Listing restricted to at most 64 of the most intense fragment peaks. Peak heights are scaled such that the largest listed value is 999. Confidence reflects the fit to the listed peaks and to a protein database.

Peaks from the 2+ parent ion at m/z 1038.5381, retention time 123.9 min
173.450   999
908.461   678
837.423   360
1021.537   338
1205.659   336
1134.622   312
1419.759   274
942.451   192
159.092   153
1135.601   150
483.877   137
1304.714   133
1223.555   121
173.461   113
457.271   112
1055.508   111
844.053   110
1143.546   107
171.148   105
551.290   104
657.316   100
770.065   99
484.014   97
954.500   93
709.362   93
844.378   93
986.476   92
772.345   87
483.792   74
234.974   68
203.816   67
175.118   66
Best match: AGLDGGSVDVALIAGATAYQAR (0.90)
Mods: none
Formula: C89H146N26O31
Calculated monoisotopic mass: 2075.0647 Da
Precursor mass error: -1.5 ppm
Bond coverage: 9 of 21
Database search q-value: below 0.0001
Protein match: NrtA/SsuA/CpmA family ABC transporter substrate-binding protein (WMQ36_09740, A0ABV1D4E4)
Residues: 223-244
Protein's organism: Enterocloster hominis
Measured neutral mass: 2075.062 Da
Residues the ladder does not order: A1-V8, G15-A16, T17-A21
Labelled peaks:
173.450   999 unknown
908.461   678 y9+
837.423   360 y8+
1021.537   338 y10+
1205.659   336 y12+
1134.622   312 y11+
1419.759   274 y14+
942.451   192 b11+
159.092   153 unknown
1135.601   150 unknown
483.877   137 unknown
1304.714   133 y13+
1223.555   121 unknown
173.461   113 unknown
457.271   112 unknown
1055.508   111 unknown
844.053   110 unknown
1143.546   107 unknown
171.148   105 unknown
551.290   104 unknown
657.316   100 b8+
770.065   99 unknown
484.014   97 unknown
954.500   93 unknown
709.362   93 y6+
844.378   93 unknown
986.476   92 unknown
772.345   87 b9+
483.792   74 unknown
234.974   68 unknown
203.816   67 unknown
175.118   66 y1+

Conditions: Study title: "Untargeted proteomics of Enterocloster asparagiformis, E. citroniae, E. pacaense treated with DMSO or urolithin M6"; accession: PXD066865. Protease for the digest: trypsin. Instrument = Orbitrap Fusion.